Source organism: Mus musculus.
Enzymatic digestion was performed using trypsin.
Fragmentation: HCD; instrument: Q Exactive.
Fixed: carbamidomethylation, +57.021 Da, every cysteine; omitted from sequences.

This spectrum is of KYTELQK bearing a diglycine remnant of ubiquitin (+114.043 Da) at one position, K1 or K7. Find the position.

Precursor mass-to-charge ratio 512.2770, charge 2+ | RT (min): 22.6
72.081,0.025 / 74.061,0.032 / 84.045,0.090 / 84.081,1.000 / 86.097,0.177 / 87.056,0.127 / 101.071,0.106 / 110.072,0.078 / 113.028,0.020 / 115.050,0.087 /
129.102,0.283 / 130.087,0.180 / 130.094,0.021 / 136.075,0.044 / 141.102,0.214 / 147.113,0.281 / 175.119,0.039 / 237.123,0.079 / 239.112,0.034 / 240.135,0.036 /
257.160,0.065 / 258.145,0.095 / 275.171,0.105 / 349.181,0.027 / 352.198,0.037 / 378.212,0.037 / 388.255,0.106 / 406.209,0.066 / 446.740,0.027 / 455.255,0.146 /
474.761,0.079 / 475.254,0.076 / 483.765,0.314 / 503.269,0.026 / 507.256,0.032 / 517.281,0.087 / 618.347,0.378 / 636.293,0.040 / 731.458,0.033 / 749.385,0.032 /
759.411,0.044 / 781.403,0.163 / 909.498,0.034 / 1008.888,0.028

The site is K1: K[+114.0429]YTELQK. Agreement with y1 at 147.113, y5 at 618.347 and y6 at 781.403 is found for K1 but not for K7.

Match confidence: confident
Fragment assignments: 74.061 imm. T, 84.045 imm. E-H2O, 84.081 imm. K-NH3, 86.097 imm. L/I, 101.071 imm. Q, 129.102 y1-H2O, 130.087 y1-NH3, 136.075 imm. Y, 147.113 y1, 257.160 y2-H2O, 258.145 y2-NH3, 275.171 y2, 378.212 a2, 388.255 y3, 406.209 b2, 503.269 p-H2O^2, 507.256 b3, 618.347 y5, 636.293 b4, 749.385 b5, 781.403 y6